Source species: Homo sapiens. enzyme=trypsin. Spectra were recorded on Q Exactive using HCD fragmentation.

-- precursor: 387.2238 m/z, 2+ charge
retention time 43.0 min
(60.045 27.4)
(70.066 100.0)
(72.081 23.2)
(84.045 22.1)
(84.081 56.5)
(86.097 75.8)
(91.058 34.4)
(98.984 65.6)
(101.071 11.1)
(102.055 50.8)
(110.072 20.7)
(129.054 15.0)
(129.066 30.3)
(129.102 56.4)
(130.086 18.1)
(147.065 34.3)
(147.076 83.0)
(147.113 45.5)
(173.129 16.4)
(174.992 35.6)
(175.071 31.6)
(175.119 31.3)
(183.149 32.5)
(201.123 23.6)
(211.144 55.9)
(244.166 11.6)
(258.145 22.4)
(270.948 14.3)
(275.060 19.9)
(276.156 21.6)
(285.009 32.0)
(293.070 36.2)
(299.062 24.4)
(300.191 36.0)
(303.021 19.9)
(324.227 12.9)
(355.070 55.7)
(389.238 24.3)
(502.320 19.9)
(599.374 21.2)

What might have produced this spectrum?
* SSPLIEK | secure, 99%

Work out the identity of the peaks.
mz,ion
147.113,y1
276.156,y2
389.238,y3
502.320,y4
599.374,y5
300.191,y5^2+
175.071,b2
129.102,y1-H2O
130.086,y1-NH3
258.145,y2-H2O
60.045,a1
147.076,a2
324.227,PLI internal
70.066,imm(P)
84.045,imm(E-H2O)
84.081,imm(K-NH3)
86.097,imm(L/I)
102.055,imm(E)

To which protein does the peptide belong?
DNA helicase MCM8 (MCM8, Q9UJA3), residues 89 to 95; number of other genes with the same peptide: 1.

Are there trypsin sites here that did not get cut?
Zero.